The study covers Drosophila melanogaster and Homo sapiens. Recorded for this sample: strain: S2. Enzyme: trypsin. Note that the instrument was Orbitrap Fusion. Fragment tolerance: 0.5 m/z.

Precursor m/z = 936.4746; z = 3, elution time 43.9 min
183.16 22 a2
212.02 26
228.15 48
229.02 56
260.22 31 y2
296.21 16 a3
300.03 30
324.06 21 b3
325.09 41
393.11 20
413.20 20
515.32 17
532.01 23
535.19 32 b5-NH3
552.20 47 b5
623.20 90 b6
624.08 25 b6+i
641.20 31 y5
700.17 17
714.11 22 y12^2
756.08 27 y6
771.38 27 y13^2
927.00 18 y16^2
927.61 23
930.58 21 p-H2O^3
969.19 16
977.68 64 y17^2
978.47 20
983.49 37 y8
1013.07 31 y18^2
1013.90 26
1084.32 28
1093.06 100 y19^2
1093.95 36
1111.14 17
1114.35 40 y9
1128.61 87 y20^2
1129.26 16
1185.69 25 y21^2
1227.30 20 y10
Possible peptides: {"(pyro)-QVINNAC(cam)ATQAILSLLMNLDHEDIK": 0.99}
Chemical formula: C120H199N33O40S2
Monoisotopic mass: 2806.3994 Da
Precursor mass error: +0.9 ppm
Backbone bonds with an ion: 15 of 24
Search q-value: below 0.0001
Source protein: Ubiquitin carboxyl-terminal hydrolase (Uch-L5, Q9XZ61)
Protein's organism: Drosophila melanogaster
Measured neutral mass: 2806.402 Da
Stretches of unproven order: Q1-I3, Q10-I12, S14-L15, N18-L19, H21-D23, I24-K25